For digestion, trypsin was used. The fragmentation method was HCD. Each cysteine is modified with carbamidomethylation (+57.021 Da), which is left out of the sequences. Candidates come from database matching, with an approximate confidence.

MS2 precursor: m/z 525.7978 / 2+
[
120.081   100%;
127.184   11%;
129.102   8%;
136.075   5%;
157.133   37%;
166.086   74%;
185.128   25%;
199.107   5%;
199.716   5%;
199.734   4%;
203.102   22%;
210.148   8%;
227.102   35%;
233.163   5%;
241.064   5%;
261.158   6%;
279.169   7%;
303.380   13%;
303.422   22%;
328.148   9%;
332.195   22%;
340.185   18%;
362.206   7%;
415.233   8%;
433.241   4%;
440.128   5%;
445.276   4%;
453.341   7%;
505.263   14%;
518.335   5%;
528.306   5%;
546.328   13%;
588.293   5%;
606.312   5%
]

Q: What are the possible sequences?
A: AIFLTPEIF, very high

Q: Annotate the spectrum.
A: Imm-F 120.081, y1 166.086, a2 157.133, int. PE 227.102, b2 185.128, b3 332.195, int. PEI 340.185, y4 505.263, b5 546.328, int. TPE 328.148, y2 279.169, int. FLT 362.206, y2-H2O 261.158, a5 518.335, y5 606.312, y5-H2O 588.293, int. TP 199.107, b4 445.276

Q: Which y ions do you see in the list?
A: y1, y2, y4 and y5.

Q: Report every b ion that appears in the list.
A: b2, b3, b4 and b5.

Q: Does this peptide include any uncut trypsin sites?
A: The peptide contains none.